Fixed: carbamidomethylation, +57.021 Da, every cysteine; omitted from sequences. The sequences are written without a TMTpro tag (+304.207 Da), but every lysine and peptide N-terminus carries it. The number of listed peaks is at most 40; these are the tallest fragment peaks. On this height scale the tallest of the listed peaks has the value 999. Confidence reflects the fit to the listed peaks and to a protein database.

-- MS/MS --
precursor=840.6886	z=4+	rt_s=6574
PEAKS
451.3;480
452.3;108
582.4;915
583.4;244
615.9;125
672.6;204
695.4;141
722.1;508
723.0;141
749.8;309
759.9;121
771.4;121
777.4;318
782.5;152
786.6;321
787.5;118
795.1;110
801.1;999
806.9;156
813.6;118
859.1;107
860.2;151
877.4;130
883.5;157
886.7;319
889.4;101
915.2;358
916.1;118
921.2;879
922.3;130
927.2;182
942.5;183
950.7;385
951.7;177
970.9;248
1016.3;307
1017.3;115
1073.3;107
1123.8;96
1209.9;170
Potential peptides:
* FEALAAHDALVELSGAMNTTACSLMK (99%)
PTMs: only the fixed ones | Theoretical neutral mass: 3358.7221 Da | Precursor mass error: +1.0 ppm | Intensity explained: 52% | Organism: Homo sapiens | Measured neutral mass: 3358.725 Da | Stretches of unproven order: F1-E2, A3-A9, L13-S14, T20-A21
Fragment annotation: 582.4 = y2+ | 722.1 = b11++ | 451.3 = y1+ | 950.7 = b16++ | 915.2 = b15++ | 786.6 = b12++ | 886.7 = b14++ | 1016.3 = b17++ | 583.4 = y2+ 13C | 672.6 = b10++ | 942.5 = y5+ | 927.2 = y24+++ | 1209.9 = b21++ | 782.5 = y4+ | 695.4 = y3+ | 615.9 = b9++ | 795.1 = y12++ | 1073.3 = b18++ | 1123.8 = b19++

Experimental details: The sample derives from Homo sapiens. The proteins underwent trypsin digestion. Instrument = Orbitrap Eclipse; fragmentation = CID. Fragments were measured at unit resolution, so match them within 0.5 m/z.